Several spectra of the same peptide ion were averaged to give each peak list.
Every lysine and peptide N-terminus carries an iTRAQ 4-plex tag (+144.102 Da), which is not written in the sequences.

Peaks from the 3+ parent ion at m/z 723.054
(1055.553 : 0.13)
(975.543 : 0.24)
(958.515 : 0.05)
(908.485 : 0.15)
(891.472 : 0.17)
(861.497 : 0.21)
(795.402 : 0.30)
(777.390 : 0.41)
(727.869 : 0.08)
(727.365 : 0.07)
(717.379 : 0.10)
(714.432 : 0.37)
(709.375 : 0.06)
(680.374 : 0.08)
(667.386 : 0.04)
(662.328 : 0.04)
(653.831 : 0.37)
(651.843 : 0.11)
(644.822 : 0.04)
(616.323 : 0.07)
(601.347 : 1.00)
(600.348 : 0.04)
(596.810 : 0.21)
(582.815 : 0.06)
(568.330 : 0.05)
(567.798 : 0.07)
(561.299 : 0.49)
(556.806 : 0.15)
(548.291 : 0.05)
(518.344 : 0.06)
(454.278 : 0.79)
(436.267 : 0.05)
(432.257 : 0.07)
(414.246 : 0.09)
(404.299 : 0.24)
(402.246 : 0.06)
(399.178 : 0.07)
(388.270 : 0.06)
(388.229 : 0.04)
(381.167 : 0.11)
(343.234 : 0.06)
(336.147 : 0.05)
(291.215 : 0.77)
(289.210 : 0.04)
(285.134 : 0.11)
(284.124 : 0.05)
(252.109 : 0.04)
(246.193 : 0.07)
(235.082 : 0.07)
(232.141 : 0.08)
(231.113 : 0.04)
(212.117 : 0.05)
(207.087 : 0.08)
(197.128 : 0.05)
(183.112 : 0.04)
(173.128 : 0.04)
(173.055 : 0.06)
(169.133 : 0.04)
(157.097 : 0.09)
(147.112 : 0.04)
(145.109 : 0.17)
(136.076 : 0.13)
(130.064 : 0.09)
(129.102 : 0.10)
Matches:
- SISEFSLFHNFIFYK (very high)
PTMs: only the fixed ones | Molecular formula: C101[13C]6H151N21[15N]2O25 | Theoretical neutral mass: 2166.1393 Da | Residues the ladder does not order: I2-S3, F5-S6
Assigned peaks: y1 = 291.215, y2 = 454.278, y3 = 601.347, y4 = 714.432, y5 = 861.497, y6 = 975.543, y7 2+ = 556.806, b1 = 232.141, b3 = 432.257, b4 = 561.299, b6 = 795.402, b7 = 908.485, b8 = 1055.553, b9 2+ = 596.810, b10 2+ = 653.831, b11 2+ = 727.365, y2-H2O = 436.267, y6-NH3 = 958.515, y7-NH3 2+ = 548.291, b3-H2O = 414.246, b6-H2O = 777.390, b10-H2O 2+ = 644.822, p-NH3 3+ = 717.379, internal HN = 252.109, internal FH = 285.134, internal FHN = 399.178, immonium Y = 136.076, intact tag = 145.109, b11 2+ isotope = 727.869

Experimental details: The sample was prepared from Plasmodium falciparum. The peptide ions were fragmented by HCD.